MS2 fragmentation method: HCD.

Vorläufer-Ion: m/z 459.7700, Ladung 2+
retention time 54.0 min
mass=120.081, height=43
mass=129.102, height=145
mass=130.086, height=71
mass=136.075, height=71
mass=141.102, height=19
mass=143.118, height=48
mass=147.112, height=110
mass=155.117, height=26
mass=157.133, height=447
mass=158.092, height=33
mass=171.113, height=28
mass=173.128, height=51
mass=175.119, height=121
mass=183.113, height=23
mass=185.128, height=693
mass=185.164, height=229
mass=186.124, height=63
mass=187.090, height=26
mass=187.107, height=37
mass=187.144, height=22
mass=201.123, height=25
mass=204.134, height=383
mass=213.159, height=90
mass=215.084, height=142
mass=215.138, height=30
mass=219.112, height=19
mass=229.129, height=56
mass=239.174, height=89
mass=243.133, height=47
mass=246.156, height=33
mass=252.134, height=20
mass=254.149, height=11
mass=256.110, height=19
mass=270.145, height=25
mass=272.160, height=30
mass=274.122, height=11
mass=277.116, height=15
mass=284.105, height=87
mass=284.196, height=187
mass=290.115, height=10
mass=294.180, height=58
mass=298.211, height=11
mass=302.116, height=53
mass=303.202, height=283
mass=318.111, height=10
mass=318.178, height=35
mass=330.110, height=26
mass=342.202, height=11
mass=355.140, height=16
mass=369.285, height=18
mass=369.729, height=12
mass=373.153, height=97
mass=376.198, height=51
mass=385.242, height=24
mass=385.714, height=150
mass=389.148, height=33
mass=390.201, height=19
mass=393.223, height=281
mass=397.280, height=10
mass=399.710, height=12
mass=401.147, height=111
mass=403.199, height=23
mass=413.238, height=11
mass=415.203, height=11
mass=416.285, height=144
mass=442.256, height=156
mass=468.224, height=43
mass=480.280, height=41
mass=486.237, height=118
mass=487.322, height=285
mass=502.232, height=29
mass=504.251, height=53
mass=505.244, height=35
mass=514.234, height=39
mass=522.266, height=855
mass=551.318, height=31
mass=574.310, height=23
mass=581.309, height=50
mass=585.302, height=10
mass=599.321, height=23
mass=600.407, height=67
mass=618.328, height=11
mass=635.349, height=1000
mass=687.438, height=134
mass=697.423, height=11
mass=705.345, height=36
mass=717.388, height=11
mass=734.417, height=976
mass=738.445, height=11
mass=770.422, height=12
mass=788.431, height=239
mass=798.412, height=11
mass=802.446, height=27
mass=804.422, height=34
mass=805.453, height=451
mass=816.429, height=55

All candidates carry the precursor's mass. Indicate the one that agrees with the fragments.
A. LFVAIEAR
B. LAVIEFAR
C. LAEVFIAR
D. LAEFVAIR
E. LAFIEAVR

B, LAVIEFAR.

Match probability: 0.90
Explained peaks:
175.119: y1
246.156: y2
393.223: y3
522.266: y4
635.349: y5
318.178: y5^2
734.417: y6
805.453: y7
185.128: b2
284.196: b3
397.280: b4
158.092: y1-NH3
229.129: y2-NH3
376.198: y3-NH3
504.251: y4-H2O
505.244: y4-NH3
618.328: y5-NH3
717.388: y6-NH3
788.431: y7-NH3
157.133: a2
369.285: a4
143.118: AV-CO internal
171.113: AV internal
185.164: VI-CO internal
213.159: VI internal
215.138: IE-CO internal
219.112: FA internal
243.133: IE internal
277.116: EF internal
342.202: VIE internal
390.201: IEF internal
413.238: AVIE internal
120.081: F immonium